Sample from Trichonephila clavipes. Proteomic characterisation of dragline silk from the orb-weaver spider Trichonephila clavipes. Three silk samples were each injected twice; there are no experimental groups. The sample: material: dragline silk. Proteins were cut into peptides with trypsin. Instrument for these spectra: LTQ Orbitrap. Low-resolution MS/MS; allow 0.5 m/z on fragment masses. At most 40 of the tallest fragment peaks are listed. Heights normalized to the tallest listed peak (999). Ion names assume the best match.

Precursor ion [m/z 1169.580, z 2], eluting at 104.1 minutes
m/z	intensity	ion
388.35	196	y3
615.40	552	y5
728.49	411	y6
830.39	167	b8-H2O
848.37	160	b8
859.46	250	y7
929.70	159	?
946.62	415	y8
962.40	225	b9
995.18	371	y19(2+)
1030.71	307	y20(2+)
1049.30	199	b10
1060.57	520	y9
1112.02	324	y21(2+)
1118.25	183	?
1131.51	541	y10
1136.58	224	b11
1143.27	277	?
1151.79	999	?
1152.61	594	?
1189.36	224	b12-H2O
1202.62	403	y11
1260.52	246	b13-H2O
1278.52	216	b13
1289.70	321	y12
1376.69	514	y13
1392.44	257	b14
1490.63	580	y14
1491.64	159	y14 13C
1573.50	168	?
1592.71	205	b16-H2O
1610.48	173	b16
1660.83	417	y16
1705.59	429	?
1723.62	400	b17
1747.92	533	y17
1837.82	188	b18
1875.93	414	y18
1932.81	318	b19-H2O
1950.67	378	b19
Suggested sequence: N(+0.98)YALQSGLNSSAANSMLNLVNR, probability 0.99
Mods: deamidation on N1 | Intensity explained: 79% | Cleavages seen: 18 of 21 | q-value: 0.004 | From protein: Major ampullate spidroin 3B variant 3 (MaSp3B3, A0A8X6WIM3) | Protein's organism: Trichonephila clavipes | Precursor neutral mass: 2337.145 Da | Order taken from the database: G7-L8, V20-R22